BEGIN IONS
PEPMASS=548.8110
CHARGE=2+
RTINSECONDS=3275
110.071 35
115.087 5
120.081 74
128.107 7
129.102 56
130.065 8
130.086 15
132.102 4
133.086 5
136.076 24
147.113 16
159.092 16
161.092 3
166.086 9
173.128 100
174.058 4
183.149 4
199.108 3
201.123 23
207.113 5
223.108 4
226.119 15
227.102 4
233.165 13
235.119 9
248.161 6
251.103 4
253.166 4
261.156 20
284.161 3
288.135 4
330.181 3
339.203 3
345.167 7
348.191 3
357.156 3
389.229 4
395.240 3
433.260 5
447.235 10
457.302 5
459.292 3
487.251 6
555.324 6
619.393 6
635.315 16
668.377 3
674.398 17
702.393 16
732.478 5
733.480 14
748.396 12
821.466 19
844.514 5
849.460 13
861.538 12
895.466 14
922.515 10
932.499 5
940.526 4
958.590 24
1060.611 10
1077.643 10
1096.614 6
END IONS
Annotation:
147.113	y1+
248.161	y2+
940.526	y7+
555.324	b5+
702.393	b6+
849.460	b7+
130.086	y1-NH3+
922.515	y7-H2O+
932.499	b8-H2O+
129.102	a2+
674.398	a6+
821.466	a7+
1096.614	parent+
120.081	imm(F)
Assignment: GVLREFFTK (firm)
Share of listed intensity explained: 34% | Cleavages seen: 5 of 8 | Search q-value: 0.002 | Protein: Phenylalanine--tRNA ligase alpha subunit (FARSA, Q9Y285) | Location: 389-397 | Taxon: Homo sapiens | Observed mass: 1095.607 Da

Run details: Species sampled: Homo sapiens. Sample details: material: lung tumor tissue; clinical group: non-small cell lung carcinoma; extract: MHC class I immunoprecipitation (W6/32), eluted peptides. Protease treatment was omitted before the peptides were measured. Recorded on orbitrap.